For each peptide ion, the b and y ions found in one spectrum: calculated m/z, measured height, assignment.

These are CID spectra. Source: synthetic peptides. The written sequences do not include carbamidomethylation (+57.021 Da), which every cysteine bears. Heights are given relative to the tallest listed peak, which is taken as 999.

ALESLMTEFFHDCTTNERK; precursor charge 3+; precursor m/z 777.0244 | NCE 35
303.21|32 "y2"
314.17|72 "b3"
324.18|4 "y5^2"
401.20|54 "b4"
432.26|5 "y3"
454.72|106 "y7^2"
512.23|23 "y8^2"
514.29|133 "b5"
546.30|29 "y4"
580.76|95 "y9^2"
645.33|111 "b6"
647.35|59 "y5"
654.29|122 "y10^2"
711.32|68 "b12^2"
727.83|368 "y11^2"
746.38|76 "b7"
748.39|48 "y6"
792.35|285 "y12^2"
842.87|999 "y13^2"
875.42|24 "b8"
892.39|21 "b15^2"
1013.93|45 "b17^2"
1022.49|19 "b9"
1023.45|29 "y8"
1091.98|14 "b18^2"
1160.51|13 "y9"
1169.55|18 "b10"
1306.61|12 "b11"
1307.58|12 "y10"
1421.64|17 "b12"

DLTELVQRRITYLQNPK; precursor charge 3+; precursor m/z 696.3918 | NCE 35
229.12|16 "b2"
244.17|66 "y2"
300.18|6 "y5^2"
330.17|7 "b3"
358.21|21 "y3"
432.23|12 "y7^2"
459.21|13 "b4"
478.26|10 "b8^2"
486.27|20 "y4"
556.31|48 "b9^2"
572.29|22 "b5"
599.35|31 "y5"
612.86|30 "b10^2"
644.88|44 "y10^2"
663.38|73 "b11^2"
671.36|71 "b6"
744.91|41 "b12^2"
758.44|53 "y12^2"
762.41|34 "y6"
799.42|44 "b7"
801.45|94 "b13^2"
814.98|57 "y13^2"
863.46|38 "y7"
865.48|381 "b14^2"
879.50|49 "y14^2"
922.50|999 "b15^2"
930.03|73 "y15^2"
955.52|13 "b8"
971.03|38 "b16^2"
976.55|22 "y8"
986.57|26 "y16^2"
1111.62|4 "b9"
1132.65|17 "y9"
1224.71|1 "b10"
1288.75|1 "y10"
1325.75|1 "b11"
1729.96|1 "b14"

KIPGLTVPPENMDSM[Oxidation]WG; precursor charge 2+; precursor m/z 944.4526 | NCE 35
339.24|4 "b3"
396.26|6 "b4"
403.76|2 "b8^2"
409.15|5 "y3"
452.29|2 "b9^2"
496.19|4 "y4"
509.34|15 "b5"
610.39|17 "b6"
611.21|11 "y5"
639.35|12 "b12^2"
709.46|559 "b7"
740.38|21 "b14^2"
742.25|18 "y6"
806.51|30 "b8"
813.90|107 "b15^2"
856.30|28 "y7"
903.57|39 "b9"
906.94|128 "b16^2"
1032.61|26 "b10"
1082.39|20 "y9"
1146.65|14 "b11"
1179.44|999 "y10"
1277.69|18 "b12"
1278.51|49 "y11"
1379.56|18 "y12"
1392.72|22 "b13"
1479.75|12 "b14"
1492.64|10 "y13"
1549.67|3 "y14"
1626.79|12 "b15"
1646.72|123 "y15"
1759.80|1 "y16"

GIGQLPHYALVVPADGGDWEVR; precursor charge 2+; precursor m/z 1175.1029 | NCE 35
356.19|4 "b4"
403.23|6 "y3"
469.28|28 "b5"
566.33|4 "b6"
575.32|7 "b11^2"
589.31|143 "y4"
600.79|10 "y11^2"
650.32|14 "y12^2"
673.39|23 "b13^2"
703.39|34 "b7"
704.34|20 "y5"
708.90|6 "b14^2"
742.38|4 "y14^2"
761.36|9 "y6"
818.38|375 "y7"
823.44|6 "b17^2"
823.91|6 "y15^2"
866.45|94 "b8"
880.95|12 "b18^2"
892.44|41 "y16^2"
933.41|56 "y8"
937.49|143 "b9"
940.97|133 "y17^2"
973.99|26 "b19^2"
997.51|36 "y18^2"
1004.44|42 "y9"
1038.51|7 "b20^2"
1050.57|151 "b10"
1061.54|49 "y19^2"
1088.05|16 "b21^2"
1090.05|96 "y20^2"
1101.50|999 "y10"
1146.59|44 "y21^2"
1149.64|340 "b11"
1200.56|381 "y11"
1248.71|718 "b12"
1299.63|207 "y12"
1345.76|11 "b13"
1412.72|162 "y13"
1416.80|36 "b14"
1483.75|244 "y14"
1531.83|230 "b15"
1588.85|5 "b16"
1645.87|8 "b17"
1646.82|98 "y15"
1760.90|72 "b18"
1783.88|27 "y16"
1880.93|182 "y17"
1946.98|5 "b19"
1994.01|3 "y18"

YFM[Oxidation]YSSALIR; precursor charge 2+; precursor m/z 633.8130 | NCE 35
288.20|94 "y2"
311.14|176 "b2"
401.29|122 "y3"
405.23|1 "y7^2"
458.17|372 "b3"
472.32|139 "y4"
478.75|427 "y8^2"
552.28|208 "y9^2"
559.36|321 "y5"
621.24|129 "b4"
646.39|542 "y6"
708.27|103 "b5"
795.30|33 "b6"
809.45|999 "y7"
866.34|50 "b7"
956.49|873 "y8"
979.42|83 "b8"
1092.51|91 "b9"
1103.56|19 "y9"

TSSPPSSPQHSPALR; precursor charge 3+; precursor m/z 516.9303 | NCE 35
175.12|4 "y1"
180.12|1 "y3^2"
189.09|66 "b2"
228.65|1 "y4^2"
272.17|3 "y5^2"
276.12|14 "b3"
288.20|2 "y2"
340.70|6 "y6^2"
359.24|2 "y3"
373.17|5 "b4"
404.72|3 "y7^2"
453.25|38 "y8^2"
456.29|14 "y4"
496.77|664 "y9^2"
540.28|19 "y10^2"
543.32|9 "y5"
547.25|4 "b11^2"
557.26|3 "b6"
588.81|125 "y11^2"
595.78|10 "b12^2"
637.34|595 "y12^2"
644.29|9 "b7"
680.85|999 "y13^2"
724.37|27 "y14^2"
808.44|1 "y7"
869.40|2 "b9"
905.50|36 "y8"
1176.61|1 "y11"
1273.66|1 "y12"

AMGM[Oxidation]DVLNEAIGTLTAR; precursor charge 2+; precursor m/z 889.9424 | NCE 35
260.11|3 "b3"
347.20|95 "y3"
407.14|23 "b4"
460.29|141 "y4"
466.26|7 "y9^2"
522.17|59 "b5"
523.29|11 "y10^2"
561.34|132 "y5"
618.36|999 "y6"
621.24|124 "b6"
629.36|23 "y12^2"
686.88|22 "y13^2"
731.44|344 "y7"
734.32|130 "b7"
760.39|49 "y14^2"
788.90|175 "y15^2"
802.48|359 "y8"
848.36|77 "b8"
854.42|60 "y16^2"
931.52|208 "y9"
977.41|100 "b9"
1045.56|444 "y10"
1048.44|146 "b10"
1158.65|559 "y11"
1161.53|348 "b11"
1218.55|55 "b12"
1257.72|99 "y12"
1319.60|56 "b13"
1372.74|74 "y13"
1432.68|49 "b14"
1519.78|6 "y14"
1533.73|20 "b15"
1576.80|17 "y15"
1604.77|27 "b16"